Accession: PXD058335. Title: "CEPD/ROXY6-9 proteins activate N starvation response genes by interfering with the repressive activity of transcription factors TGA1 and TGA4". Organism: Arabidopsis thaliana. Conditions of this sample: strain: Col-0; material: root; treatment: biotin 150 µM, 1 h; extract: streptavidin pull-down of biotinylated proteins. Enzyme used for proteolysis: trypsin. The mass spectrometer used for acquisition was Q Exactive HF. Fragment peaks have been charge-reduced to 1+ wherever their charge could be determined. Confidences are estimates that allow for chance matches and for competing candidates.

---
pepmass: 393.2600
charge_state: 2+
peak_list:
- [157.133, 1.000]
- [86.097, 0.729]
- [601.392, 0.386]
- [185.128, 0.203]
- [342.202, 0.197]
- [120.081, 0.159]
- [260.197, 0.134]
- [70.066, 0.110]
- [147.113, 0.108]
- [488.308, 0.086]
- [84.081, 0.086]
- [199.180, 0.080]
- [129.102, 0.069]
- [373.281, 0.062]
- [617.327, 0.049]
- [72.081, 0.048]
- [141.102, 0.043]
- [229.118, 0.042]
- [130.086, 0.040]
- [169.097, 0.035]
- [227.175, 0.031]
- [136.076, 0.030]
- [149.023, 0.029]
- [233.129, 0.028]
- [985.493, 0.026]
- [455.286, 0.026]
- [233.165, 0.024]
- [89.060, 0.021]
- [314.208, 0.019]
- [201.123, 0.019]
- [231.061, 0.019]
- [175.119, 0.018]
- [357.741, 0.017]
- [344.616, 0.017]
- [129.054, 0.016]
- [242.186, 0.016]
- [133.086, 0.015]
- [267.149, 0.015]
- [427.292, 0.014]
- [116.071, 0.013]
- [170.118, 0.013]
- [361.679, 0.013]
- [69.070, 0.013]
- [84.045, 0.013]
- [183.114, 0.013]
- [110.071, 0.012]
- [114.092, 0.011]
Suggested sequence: AIIDILK
Posterior probability: 80%
Next best: AILDIIK (confidence 5%); ALLDLIK (confidence 5%); ALIDILK (confidence 5%)
Leucine and isoleucine cannot be told apart here.
Measured neutral mass: 784.505 Da
Fragment ions, assuming the first:
84.08 → K-NH3 immonium
86.10 → L/I immonium
129.10 → y1-H2O
130.09 → y1-NH3
147.11 → y1
157.13 → a2
185.13 → b2
199.18 → int(II-CO)
201.12 → int(ID-CO)
227.18 → int(II)
229.12 → int(ID)
242.19 → y2-H2O
260.20 → y2
342.20 → int(IID)
357.74 → y6(2+)
373.28 → y3
455.29 → int(IIDI)
488.31 → y4
601.39 → y5